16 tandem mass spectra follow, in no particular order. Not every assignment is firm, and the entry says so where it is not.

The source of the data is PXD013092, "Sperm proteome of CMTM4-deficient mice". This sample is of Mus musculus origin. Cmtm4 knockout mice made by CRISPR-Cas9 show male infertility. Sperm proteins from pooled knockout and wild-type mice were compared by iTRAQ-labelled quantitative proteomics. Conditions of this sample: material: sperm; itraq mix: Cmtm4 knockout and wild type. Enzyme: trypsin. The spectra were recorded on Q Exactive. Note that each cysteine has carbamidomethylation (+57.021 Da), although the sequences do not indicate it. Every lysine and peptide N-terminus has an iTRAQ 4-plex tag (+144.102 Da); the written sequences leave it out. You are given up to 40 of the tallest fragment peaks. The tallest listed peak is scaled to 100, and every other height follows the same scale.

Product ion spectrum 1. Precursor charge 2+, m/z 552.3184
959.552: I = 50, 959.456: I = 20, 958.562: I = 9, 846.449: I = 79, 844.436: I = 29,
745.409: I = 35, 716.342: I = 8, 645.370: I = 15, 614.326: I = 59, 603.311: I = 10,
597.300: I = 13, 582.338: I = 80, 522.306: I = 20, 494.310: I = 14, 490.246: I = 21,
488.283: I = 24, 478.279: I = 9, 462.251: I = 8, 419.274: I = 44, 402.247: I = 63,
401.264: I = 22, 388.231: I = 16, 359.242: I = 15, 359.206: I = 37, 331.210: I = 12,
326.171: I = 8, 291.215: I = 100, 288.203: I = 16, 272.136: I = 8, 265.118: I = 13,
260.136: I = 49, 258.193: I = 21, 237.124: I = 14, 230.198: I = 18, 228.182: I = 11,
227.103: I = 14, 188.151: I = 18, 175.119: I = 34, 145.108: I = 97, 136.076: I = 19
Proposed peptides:
#1 ISNPEQK, toss-up
Assignments:
| m/z | ion |
|---|---|
| 291.215 | y1 |
| 419.274 | y2 |
| 645.370 | y4 |
| 846.449 | y6 |
| 258.193 | b1 |
| 401.264 | y2-H2O |
| 402.247 | y2-NH3 |
| 230.198 | a1 |
| 145.108 | cleaved tag |

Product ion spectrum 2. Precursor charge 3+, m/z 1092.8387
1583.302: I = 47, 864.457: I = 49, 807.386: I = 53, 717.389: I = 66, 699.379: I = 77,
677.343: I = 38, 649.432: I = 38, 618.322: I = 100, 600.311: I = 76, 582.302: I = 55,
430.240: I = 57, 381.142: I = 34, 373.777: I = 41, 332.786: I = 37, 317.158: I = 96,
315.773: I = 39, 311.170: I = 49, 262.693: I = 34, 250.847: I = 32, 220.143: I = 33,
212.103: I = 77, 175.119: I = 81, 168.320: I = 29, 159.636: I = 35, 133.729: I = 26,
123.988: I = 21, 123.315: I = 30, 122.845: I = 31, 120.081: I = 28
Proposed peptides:
#1 GDITSVFCMTEPNVSSSDATNIECTIQR, very likely
Residues the ladder does not order: G1-D2, T4-S5, C8-E23, C24-Q27
Assignments:
| m/z | ion |
|---|---|
| 175.119 | y1 |
| 677.343 | y5 |
| 317.158 | b2 |
| 430.240 | b3 |
| 618.322 | b5 |
| 717.389 | b6 |
| 864.457 | b7 |
| 600.311 | b5-H2O |
| 699.379 | b6-H2O |
| 212.103 | PN internal |
| 311.170 | PNV internal |
| 120.081 | imm(F) |

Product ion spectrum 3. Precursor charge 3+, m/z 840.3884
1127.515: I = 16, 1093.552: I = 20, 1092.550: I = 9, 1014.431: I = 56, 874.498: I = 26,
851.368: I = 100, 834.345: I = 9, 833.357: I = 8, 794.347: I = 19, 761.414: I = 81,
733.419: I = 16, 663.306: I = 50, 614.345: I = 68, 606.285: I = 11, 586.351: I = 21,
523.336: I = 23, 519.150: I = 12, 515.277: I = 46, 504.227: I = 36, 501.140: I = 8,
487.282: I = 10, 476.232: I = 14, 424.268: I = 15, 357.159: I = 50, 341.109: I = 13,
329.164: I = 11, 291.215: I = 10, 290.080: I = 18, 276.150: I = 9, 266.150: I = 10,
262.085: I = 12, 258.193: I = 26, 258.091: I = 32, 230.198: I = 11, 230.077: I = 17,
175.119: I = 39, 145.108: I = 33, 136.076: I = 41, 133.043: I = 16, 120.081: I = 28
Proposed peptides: not identified

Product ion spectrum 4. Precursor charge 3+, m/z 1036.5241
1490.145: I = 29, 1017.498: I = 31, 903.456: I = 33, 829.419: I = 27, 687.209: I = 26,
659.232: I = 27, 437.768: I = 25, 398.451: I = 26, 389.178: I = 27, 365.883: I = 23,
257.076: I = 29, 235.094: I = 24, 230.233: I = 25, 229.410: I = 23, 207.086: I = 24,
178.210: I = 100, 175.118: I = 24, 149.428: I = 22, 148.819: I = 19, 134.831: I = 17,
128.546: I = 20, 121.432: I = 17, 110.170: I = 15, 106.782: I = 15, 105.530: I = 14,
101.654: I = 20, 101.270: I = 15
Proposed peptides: unassigned

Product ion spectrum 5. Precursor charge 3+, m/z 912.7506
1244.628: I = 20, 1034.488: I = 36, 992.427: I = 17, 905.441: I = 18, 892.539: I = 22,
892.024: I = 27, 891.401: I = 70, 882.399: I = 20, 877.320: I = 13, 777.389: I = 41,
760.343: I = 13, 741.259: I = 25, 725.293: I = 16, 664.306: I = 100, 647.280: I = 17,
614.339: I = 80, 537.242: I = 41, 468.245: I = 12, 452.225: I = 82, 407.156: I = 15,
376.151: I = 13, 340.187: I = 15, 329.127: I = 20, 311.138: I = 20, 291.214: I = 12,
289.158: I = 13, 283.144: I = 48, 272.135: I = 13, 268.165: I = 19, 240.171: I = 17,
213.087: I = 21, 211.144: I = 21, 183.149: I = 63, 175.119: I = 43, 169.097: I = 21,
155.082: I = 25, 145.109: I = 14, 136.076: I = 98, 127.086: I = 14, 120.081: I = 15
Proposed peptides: not identified

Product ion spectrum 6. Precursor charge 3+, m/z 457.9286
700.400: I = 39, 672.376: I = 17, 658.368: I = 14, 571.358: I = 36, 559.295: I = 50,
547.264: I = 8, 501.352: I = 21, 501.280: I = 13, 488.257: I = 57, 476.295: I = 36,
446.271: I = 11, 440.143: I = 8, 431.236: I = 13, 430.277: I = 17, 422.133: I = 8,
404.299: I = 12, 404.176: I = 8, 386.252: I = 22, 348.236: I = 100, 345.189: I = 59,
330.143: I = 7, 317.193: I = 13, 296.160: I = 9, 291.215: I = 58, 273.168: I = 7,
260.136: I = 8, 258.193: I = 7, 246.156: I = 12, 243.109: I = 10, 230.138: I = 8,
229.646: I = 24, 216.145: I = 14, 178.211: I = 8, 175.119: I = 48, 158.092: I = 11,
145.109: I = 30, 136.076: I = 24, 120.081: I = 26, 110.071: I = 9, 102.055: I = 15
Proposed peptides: not identified

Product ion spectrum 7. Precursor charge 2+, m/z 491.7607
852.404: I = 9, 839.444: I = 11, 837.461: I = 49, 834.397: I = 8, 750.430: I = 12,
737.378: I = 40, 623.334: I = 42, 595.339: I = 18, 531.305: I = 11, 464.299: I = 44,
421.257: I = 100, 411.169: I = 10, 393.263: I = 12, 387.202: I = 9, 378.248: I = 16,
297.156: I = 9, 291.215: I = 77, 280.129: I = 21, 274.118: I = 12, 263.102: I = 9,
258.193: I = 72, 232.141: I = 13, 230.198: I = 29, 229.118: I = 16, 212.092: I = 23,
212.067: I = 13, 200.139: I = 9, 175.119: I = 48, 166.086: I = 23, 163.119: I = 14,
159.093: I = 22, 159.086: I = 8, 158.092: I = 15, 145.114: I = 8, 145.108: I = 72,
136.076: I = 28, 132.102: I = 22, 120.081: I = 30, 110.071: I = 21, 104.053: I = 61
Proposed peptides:
#1 LYAMNNI, likely
Assignments:
| m/z | ion |
|---|---|
| 132.102 | y1 |
| 258.193 | b1 |
| 421.257 | b2 |
| 623.334 | b4 |
| 737.378 | b5 |
| 229.118 | y2-NH3 |
| 834.397 | b6-NH3 |
| 230.198 | a1 |
| 393.263 | a2 |
| 464.299 | a3 |
| 595.339 | a4 |
| 104.053 | imm(M) |
| 136.076 | imm(Y) |
| 145.108 | cleaved tag |

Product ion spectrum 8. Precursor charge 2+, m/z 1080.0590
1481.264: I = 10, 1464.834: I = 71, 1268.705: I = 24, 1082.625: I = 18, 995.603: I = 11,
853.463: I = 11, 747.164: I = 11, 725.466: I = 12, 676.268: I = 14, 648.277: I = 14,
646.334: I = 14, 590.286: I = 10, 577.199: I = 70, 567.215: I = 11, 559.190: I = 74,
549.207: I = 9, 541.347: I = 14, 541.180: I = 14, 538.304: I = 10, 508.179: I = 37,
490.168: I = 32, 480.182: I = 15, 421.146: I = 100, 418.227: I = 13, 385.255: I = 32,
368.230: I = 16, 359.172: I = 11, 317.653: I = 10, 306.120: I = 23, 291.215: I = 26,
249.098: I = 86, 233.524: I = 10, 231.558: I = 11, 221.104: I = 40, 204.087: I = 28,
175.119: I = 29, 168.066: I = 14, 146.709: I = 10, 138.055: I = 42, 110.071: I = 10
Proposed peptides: unknown

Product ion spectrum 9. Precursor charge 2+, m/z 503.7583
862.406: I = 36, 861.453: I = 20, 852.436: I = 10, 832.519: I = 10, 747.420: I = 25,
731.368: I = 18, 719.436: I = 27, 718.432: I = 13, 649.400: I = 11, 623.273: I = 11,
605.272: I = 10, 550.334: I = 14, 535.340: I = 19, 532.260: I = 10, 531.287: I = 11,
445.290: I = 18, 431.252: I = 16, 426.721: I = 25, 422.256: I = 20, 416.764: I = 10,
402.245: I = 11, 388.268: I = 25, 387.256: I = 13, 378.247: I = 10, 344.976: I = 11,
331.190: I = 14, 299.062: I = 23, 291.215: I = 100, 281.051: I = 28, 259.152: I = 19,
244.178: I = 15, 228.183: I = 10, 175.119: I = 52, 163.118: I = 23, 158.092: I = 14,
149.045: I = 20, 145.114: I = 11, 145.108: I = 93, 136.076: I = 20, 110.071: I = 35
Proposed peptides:
#1 MAEELNR, likely
Assignments:
| m/z | ion |
|---|---|
| 175.119 | y1 |
| 402.245 | y3 |
| 531.287 | y4 |
| 731.368 | y6 |
| 605.272 | b4 |
| 158.092 | y1-NH3 |
| 145.108 | cleaved tag |

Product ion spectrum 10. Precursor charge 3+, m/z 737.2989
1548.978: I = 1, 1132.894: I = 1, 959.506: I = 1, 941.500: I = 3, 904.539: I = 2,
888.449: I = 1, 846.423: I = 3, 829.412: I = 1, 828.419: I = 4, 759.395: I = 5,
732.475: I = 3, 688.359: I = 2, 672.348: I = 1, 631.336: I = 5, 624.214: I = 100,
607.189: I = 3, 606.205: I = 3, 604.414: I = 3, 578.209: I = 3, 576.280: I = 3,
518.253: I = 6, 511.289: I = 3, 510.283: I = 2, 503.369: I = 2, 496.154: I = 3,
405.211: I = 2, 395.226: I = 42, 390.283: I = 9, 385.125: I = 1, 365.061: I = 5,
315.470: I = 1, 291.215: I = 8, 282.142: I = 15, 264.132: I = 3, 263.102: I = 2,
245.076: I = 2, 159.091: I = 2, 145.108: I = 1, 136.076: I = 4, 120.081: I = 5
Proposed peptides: not identified

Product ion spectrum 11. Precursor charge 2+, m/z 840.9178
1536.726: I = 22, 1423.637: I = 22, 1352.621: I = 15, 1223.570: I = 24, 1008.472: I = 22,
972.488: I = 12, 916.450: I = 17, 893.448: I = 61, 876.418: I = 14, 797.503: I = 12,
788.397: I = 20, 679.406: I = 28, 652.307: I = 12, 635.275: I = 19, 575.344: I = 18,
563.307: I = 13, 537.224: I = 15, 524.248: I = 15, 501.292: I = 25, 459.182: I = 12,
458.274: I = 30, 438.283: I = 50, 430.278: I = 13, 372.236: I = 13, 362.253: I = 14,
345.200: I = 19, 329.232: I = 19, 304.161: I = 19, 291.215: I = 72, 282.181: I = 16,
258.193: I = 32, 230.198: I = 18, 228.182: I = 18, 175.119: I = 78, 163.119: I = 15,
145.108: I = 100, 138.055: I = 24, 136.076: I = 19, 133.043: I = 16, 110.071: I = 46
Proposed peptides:
#1 LAEGEFTPEM[+15.9949]QLR, toss-up
Assignments:
| m/z | ion |
|---|---|
| 175.119 | y1 |
| 563.307 | y4 |
| 1223.570 | y10 |
| 1352.621 | y11 |
| 1423.637 | y12 |
| 258.193 | b1 |
| 329.232 | b2 |
| 458.274 | b3 |
| 230.198 | a1 |
| 430.278 | a3 |
| 145.108 | cleaved tag |

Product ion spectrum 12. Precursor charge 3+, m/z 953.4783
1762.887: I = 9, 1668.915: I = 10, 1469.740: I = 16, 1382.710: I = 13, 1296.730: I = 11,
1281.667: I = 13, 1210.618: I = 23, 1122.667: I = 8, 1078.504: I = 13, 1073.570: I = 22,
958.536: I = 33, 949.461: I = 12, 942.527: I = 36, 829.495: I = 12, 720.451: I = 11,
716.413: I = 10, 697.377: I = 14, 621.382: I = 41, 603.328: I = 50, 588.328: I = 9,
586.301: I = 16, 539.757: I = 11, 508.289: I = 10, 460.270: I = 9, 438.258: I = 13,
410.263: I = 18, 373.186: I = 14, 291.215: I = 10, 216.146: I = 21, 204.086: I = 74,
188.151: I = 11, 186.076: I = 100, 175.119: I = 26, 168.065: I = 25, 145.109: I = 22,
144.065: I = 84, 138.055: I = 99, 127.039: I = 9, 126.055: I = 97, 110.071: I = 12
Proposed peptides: none found

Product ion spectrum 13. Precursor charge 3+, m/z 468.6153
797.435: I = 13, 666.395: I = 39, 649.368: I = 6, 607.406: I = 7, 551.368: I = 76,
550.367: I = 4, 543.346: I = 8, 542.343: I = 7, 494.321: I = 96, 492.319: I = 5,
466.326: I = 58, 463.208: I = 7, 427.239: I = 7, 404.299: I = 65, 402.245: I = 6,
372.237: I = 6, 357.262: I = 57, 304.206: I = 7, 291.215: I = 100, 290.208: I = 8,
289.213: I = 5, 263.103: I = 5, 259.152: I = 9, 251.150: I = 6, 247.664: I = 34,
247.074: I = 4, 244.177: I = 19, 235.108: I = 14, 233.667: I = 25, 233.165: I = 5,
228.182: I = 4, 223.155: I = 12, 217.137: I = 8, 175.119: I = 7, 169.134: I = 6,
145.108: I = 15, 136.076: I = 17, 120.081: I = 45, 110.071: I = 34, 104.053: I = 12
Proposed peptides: no confident match

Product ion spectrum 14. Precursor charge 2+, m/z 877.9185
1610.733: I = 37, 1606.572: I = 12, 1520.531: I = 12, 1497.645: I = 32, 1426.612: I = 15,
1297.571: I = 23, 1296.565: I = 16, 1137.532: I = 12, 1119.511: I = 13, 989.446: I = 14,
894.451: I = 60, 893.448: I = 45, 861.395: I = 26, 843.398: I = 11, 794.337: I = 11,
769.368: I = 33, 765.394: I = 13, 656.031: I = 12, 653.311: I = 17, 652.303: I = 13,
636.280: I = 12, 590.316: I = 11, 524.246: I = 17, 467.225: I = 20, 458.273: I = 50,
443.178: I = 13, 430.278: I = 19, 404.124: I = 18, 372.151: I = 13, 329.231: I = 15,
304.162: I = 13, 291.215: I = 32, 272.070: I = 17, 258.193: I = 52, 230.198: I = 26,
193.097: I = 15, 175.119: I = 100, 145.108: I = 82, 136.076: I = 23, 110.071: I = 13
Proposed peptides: unassigned

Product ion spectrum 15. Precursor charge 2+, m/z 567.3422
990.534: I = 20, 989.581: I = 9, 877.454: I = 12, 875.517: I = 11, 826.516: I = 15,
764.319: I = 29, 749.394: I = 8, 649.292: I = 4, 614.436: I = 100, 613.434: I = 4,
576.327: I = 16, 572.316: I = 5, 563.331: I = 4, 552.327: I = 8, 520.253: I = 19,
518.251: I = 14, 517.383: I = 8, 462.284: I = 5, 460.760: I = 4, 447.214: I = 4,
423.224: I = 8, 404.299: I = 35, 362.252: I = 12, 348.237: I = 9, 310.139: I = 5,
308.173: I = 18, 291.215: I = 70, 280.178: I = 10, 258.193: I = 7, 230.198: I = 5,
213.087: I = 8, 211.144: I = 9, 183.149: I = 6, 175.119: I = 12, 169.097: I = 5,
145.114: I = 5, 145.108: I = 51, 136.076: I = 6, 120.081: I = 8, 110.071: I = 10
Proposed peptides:
#1 YPDPLIK, likely
Assignments:
| m/z | ion |
|---|---|
| 291.215 | y1 |
| 404.299 | y2 |
| 517.383 | y3 |
| 614.436 | y4 |
| 826.516 | y6 |
| 308.173 | b1 |
| 520.253 | b3 |
| 280.178 | a1 |
| 183.149 | PL-CO internal |
| 211.144 | PL internal |
| 213.087 | PD internal |
| 310.139 | PDP internal |
| 423.224 | PDPL internal |
| 136.076 | imm(Y) |
| 145.108 | cleaved tag |

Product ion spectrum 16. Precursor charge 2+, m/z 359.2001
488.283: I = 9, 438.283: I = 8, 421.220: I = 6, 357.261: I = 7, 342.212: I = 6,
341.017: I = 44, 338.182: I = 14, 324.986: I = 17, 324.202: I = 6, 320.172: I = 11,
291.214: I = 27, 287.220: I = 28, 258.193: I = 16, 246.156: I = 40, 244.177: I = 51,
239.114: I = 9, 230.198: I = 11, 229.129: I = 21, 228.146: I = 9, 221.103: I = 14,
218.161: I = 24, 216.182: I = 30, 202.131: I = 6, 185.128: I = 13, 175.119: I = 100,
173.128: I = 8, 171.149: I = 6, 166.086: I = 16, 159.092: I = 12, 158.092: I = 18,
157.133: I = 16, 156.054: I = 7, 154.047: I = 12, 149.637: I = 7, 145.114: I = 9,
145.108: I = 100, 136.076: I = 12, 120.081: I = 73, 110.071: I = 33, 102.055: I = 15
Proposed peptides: unidentified